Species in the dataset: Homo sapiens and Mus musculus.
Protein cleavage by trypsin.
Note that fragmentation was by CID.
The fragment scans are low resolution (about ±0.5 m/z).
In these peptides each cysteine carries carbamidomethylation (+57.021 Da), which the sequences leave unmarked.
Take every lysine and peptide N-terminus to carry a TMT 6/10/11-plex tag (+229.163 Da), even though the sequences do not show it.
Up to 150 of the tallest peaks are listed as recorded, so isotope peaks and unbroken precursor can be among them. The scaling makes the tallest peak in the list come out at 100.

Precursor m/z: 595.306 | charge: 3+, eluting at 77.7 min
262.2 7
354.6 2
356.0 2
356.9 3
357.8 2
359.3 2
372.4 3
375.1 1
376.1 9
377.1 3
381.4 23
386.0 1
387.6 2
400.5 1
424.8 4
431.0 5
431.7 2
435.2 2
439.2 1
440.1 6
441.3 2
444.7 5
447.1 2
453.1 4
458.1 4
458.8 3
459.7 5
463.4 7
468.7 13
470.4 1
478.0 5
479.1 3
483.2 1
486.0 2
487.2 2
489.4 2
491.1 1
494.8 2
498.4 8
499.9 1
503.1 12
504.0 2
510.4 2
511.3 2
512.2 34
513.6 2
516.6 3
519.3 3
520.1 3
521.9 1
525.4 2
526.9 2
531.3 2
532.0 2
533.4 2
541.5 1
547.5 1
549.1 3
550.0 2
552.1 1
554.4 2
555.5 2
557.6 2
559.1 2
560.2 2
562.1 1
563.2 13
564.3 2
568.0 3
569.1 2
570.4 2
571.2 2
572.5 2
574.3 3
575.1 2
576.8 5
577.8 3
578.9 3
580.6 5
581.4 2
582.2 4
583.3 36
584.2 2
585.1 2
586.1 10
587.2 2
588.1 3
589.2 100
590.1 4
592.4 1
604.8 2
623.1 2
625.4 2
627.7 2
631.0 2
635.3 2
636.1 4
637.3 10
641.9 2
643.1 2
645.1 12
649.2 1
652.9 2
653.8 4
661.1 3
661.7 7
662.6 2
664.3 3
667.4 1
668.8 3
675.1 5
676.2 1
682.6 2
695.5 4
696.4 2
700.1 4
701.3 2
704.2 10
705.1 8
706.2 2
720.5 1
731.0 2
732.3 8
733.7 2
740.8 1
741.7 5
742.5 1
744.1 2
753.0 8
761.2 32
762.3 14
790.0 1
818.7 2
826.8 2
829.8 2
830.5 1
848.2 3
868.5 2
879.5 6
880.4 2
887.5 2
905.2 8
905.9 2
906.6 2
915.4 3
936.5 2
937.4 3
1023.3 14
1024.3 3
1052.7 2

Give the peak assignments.
y_4 478.0, y_6 +SV 664.3, y_7 +P 761.2, y_7^2 381.4, y_9 +GS 905.2, b_6 732.3, b_7 +F 879.5, b_8 +G 936.5, b_8^2 468.7, b_9 +S 1023.3, b_9^2 512.2, b_14-H2O^2 753.0, a_3 or b_9-H2O^2 503.1, b_13^2 or a_6 704.2, precursor-H2O^3 589.2, y_7 iso1 762.3, b_7 iso1 880.4, b_9 iso1 1024.3

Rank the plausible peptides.
TSLGSGFGSPSVTDSR
How sure: high, 99%
Other candidates: -

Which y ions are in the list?
y4, y6, y7 and y9.

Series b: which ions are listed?
b6, b7, b8 and b9.

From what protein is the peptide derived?
Plakophilin-4 (Pkp4, Q68FH0, Mus musculus), residues 238 to 253.